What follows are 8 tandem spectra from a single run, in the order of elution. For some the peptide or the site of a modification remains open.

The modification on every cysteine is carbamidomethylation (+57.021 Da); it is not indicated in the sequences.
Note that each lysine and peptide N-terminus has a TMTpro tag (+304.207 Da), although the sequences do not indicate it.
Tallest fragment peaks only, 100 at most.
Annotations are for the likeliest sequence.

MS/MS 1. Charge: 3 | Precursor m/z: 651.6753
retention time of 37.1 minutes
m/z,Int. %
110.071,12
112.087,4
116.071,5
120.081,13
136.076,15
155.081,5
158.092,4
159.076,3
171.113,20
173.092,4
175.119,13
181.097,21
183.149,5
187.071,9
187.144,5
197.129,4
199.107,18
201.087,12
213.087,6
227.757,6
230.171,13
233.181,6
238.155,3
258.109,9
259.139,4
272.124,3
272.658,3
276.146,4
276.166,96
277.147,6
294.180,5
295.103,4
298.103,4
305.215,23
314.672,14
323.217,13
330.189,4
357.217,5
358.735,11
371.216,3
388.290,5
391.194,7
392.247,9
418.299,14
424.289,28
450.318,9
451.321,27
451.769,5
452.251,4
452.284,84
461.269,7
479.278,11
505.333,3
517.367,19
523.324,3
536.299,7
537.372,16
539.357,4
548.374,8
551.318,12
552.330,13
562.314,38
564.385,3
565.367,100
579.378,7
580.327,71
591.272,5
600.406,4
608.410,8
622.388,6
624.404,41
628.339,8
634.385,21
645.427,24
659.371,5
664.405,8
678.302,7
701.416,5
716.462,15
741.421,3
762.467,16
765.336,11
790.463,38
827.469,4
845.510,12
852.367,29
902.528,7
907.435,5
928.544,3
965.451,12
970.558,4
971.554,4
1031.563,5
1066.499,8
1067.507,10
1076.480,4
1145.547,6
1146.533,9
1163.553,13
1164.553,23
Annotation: y1 = 175.119, y2 = 276.166, y3 = 391.194, y5 = 591.272, y6 = 678.302, y7 = 765.336, y8 = 852.367, y9 = 965.451, y10 = 1066.499, y11 = 1163.553, b1 = 392.247, b2 = 479.278, b3 = 580.327, b5 = 790.463, y1-17 = 158.092, y2-17 = 259.139, y11-18 = 1145.547, y11-17 = 1146.533, b2-18 = 461.269, b3-18 = 562.314, b4-18 = 659.371, b7-18 = 970.558, a3 = 552.330, a5 = 762.467, immonium R-17 = 112.087, cleaved tag = 305.215, b7-18+i = 971.554, y10+i = 1067.507
Rank 1: SSTPLPTISSSAEN(+0.98)TR [near certain, 99%]

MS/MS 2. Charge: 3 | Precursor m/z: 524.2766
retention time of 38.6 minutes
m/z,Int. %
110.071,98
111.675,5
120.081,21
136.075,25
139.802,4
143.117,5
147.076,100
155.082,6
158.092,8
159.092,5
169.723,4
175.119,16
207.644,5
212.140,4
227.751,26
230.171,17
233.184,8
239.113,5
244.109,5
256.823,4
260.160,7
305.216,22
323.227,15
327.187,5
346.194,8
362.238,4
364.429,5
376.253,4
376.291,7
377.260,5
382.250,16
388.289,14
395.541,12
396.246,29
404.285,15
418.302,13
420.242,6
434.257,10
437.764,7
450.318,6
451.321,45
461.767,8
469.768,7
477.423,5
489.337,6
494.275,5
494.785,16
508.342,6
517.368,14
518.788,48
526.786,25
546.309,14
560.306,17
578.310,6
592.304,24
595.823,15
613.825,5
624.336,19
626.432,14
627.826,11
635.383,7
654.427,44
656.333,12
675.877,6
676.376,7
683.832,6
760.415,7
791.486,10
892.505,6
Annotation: y1 = 147.076, y2 = 260.160, b1 = 404.285, b2 = 517.368, b3 = 654.427, b4 = 791.486, b4^2 = 396.246, b5^2 = 461.767, b7^2 = 518.788, b8^2 = 592.304, b9^2 = 627.826, b10^2 = 656.333, a1 = 376.291, a3 = 626.432, immonium H = 110.071, cleaved tag = 305.216
Rank 1: VLHHMGGM(+15.99)AGLQ [likely, 70%] or VLHHM(+15.99)GGMAGLQ [long shot, 30%]

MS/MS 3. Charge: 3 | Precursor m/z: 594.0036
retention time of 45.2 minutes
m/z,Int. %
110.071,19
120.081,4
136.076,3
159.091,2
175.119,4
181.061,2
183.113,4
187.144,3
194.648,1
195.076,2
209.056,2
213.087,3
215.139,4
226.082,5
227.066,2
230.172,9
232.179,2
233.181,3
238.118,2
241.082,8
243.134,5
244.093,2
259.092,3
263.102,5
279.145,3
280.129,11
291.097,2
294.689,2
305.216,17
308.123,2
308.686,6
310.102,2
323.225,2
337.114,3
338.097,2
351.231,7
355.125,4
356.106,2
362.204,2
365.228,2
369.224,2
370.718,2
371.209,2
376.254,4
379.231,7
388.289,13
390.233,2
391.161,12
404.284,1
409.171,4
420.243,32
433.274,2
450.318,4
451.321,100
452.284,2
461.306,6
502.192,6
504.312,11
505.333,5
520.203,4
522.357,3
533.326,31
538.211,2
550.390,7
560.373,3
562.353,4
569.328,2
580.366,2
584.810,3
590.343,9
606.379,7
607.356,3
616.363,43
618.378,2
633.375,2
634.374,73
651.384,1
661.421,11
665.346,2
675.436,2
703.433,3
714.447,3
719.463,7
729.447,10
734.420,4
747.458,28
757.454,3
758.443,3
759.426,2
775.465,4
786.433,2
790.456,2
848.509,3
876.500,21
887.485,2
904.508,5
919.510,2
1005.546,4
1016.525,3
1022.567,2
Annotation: y1 = 451.321, y2 = 550.390, y4 = 775.465, y5 = 904.508, b1 = 420.243, b2 = 533.326, b3 = 634.374, b4 = 747.458, b5 = 876.500, b6 = 1005.546, y3-17 = 661.421, y4-18 = 757.454, y4-17 = 758.443, y5-17 = 887.485, y6-17 = 1016.525, b3-18 = 616.363, b4-18 = 729.447, a2 = 505.333, a3 = 606.379, a4 = 719.463, a5 = 848.509, internal LT-28 = 187.144, internal EN(-17.03)-18 = 209.056, internal LT = 215.139, internal N(-17.03)Q = 226.082, internal EN(-17.03) = 227.066, internal EE-18 = 241.082, internal LE = 243.134, internal EE = 259.092, internal EN(-17.03)Q-18 = 337.114, internal EN(-17.03)Q = 355.125, cleaved tag = 305.216
Rank 1: DLTLEEN(-17.03)QVK [toss-up, 50%] or DLTLEENQ(-17.03)VK [long shot, 25%]

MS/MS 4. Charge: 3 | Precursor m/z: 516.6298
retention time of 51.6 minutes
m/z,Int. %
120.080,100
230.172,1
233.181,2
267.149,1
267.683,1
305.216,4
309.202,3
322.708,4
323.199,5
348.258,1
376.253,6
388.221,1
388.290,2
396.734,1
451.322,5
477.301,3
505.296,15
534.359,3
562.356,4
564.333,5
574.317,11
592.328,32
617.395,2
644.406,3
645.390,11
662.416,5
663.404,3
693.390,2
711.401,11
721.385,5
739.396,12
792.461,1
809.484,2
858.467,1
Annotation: y1 = 451.322, y2 = 534.359, y2^2 = 267.683, y3 = 662.416, y4 = 809.484, b1 = 376.253, b2 = 505.296, b3 = 592.328, b4 = 739.396, y3-18 = 644.406, y3-17 = 645.390, y3-18^2 = 322.708, y3-17^2 = 323.199, y4-17 = 792.461, y4-17^2 = 396.734, b3-18 = 574.317, b4-18 = 721.385, a1 = 348.258, a2 = 477.301, a3 = 564.333, a4 = 711.401, immonium F = 120.080, cleaved tag = 305.216
Rank 1: AESFFQT(-18.01)K [very likely, 90%]

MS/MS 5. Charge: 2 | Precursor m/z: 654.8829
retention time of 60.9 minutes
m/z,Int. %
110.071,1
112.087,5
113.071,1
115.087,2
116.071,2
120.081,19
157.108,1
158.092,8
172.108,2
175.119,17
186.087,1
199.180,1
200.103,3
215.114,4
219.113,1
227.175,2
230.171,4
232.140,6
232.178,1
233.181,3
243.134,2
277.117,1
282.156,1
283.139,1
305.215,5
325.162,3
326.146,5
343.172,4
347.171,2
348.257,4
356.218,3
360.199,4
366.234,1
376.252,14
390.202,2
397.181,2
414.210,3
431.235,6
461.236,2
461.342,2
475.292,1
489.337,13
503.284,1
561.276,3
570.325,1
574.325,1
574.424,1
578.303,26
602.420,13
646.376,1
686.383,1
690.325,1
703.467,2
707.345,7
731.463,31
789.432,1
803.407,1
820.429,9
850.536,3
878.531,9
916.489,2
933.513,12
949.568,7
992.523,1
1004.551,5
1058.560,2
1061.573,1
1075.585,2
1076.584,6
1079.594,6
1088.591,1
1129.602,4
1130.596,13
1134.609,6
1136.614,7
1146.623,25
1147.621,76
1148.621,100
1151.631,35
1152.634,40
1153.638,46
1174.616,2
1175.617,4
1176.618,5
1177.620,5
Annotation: y1 = 175.119, y2 = 232.140, y3 = 360.199, y4 = 431.235, y5 = 578.303, y6 = 707.345, y7 = 820.429, y8 = 933.513, b1 = 376.252, b2 = 489.337, b3 = 602.420, b4 = 731.463, b5 = 878.531, b6 = 949.568, y1-18 = 157.108, y1-17 = 158.092, y2-17 = 215.114, y3-17 = 343.172, y4-17 = 414.210, y5-17 = 561.276, y6-17 = 690.325, y7-17 = 803.407, y8-17 = 916.489, a1 = 348.257, a2 = 461.342, a3 = 574.424, a4 = 703.467, a5 = 850.536, internal FAQ = 347.171, internal LLE = 356.218, internal LEF = 390.202, internal LEFA = 461.236, internal LLEF = 503.284, immonium R-17 = 112.087, immonium F = 120.081, cleaved tag = 305.215
Rank 1: ALLEFAQGR [near certain, 99%]

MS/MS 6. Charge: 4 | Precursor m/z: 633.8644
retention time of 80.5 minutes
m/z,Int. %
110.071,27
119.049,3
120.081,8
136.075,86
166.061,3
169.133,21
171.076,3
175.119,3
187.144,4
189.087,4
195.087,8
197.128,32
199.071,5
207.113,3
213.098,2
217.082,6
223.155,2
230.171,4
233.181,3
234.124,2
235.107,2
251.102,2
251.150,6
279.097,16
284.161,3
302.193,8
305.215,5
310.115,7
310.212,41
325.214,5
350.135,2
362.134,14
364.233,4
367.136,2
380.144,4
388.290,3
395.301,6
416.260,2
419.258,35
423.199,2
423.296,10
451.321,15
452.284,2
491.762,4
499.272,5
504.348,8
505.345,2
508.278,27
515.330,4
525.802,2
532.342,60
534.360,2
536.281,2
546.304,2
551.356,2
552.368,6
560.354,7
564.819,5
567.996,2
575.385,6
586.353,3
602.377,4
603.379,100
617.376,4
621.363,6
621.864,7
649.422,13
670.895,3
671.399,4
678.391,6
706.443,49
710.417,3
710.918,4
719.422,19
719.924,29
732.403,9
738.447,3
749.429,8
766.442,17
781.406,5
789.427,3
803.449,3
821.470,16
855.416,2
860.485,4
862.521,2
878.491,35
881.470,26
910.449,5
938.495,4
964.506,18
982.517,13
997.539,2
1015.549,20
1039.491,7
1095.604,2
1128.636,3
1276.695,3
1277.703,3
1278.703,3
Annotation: y1 = 451.321, y2 = 552.368, y3 = 649.422, y3^2 = 325.214, y4 = 706.443, y5 = 821.470, y6 = 878.491, y7 = 1015.549, y7^2 = 508.278, y8 = 1128.636, y8^2 = 564.819, y9^2 = 621.363, y10^2 = 670.895, y11^2 = 719.422, b1 = 419.258, b2 = 532.342, b3 = 603.379, b4 = 766.442, b5 = 881.470, b6 = 982.517, b7 = 1095.604, y2-18 = 534.360, y6-18 = 860.485, y7-18 = 997.539, y7-18^2 = 499.272, y11-18^2 = 710.417, b3-17 = 586.353, b6-18 = 964.506, a2 = 504.348, a3 = 575.385, a4 = 738.447, internal PV-28 = 169.133, internal DT-28 = 189.087, internal HG = 195.087, internal PV = 197.128, internal DT-18 = 199.071, internal AY-28 = 207.113, internal DT = 217.082, internal IH-28 = 223.155, internal AY = 235.107, internal YD-28 = 251.102, internal IH = 251.150, internal YD = 279.097, internal HGN(+0.98) = 310.115, internal LPV = 310.212, internal AYD = 350.135, internal YDT-18 = 362.134, internal LIH = 364.233, internal HGN(+0.98)G = 367.136, internal YDT = 380.144, internal IHGN(+0.98) = 423.199, internal LPVL = 423.296, internal PVLIH = 560.354, internal PVLIHG = 617.376, immonium H = 110.071, immonium Y = 136.075, cleaved tag = 305.215, y9^2+i = 621.864, y10^2+i = 671.399, y11-18^2+i = 710.918, y11^2+i = 719.924
Rank 1: NLAYDTLPVLIHGN(+0.98)GPTK [near certain, 99%]

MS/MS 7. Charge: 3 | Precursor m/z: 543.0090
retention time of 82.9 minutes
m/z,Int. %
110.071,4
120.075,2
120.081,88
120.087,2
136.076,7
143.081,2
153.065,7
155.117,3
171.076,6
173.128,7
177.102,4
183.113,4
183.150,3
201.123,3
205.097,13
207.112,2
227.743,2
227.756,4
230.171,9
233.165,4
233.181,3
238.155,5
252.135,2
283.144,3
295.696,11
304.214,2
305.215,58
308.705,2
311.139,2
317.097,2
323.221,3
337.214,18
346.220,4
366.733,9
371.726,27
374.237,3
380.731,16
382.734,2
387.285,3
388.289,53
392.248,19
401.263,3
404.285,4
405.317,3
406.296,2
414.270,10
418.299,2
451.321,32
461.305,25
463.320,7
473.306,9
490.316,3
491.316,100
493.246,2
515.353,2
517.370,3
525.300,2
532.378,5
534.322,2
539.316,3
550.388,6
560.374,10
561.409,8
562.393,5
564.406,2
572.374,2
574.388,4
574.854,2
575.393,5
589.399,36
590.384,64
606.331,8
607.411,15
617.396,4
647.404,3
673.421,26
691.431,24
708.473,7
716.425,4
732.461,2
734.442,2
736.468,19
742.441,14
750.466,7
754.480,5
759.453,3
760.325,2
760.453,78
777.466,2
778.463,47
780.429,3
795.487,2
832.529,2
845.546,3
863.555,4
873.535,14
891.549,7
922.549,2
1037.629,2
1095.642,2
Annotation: no ion series assigned
Rank 1: no reliable match

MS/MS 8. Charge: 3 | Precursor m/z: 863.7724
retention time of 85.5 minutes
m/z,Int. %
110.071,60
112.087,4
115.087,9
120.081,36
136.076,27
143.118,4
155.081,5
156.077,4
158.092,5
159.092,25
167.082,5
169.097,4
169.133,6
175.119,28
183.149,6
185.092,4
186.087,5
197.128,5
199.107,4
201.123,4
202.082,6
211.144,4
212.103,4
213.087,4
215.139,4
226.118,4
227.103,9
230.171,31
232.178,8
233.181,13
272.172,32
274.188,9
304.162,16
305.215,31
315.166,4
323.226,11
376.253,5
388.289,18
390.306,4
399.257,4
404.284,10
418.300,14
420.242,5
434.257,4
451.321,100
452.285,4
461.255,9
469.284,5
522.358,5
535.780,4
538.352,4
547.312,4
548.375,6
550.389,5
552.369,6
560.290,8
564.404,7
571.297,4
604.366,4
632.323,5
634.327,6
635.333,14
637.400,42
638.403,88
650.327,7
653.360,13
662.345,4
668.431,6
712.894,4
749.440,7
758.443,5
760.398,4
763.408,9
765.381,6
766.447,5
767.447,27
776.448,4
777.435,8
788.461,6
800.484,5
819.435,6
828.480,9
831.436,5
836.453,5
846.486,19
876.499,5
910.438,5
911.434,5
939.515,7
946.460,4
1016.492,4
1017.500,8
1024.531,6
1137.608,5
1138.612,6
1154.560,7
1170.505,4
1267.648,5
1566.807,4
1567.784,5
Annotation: y1 = 175.119, y2 = 304.162, y7 = 831.436, y8 = 946.460, y9 = 1017.500, y10 = 1154.560, y11 = 1267.648, y11^2 = 634.327, y13 = 1566.807, b1 = 452.285, b3 = 653.360, b5 = 910.438, y1-17 = 158.092, y15-18^2 = 911.434, immonium H = 110.071, immonium R-17 = 112.087, immonium F = 120.081, immonium W = 159.092, cleaved tag = 305.215
Rank 1: FSNPCILWLHADQ(+0.98)AVLDER [toss-up, 60%]

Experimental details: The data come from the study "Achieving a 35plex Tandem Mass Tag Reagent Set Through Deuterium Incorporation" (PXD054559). The sample was taken from Homo sapiens. Cell lysis in 8 M urea/EPPS, reduction (TCEP), alkylation (iodoacetamide), chloroform-methanol precipitation, Lys-C/trypsin digestion, TMTpro/TMTproD labelling with bridge channel, pooling, Sep-Pak desalting; Orbitrap Exploris 480 / Eclipse LC-MS/MS. Conditions of this sample: material: cells. Protease used: trypsin. Spectra were acquired by HCD fragmentation.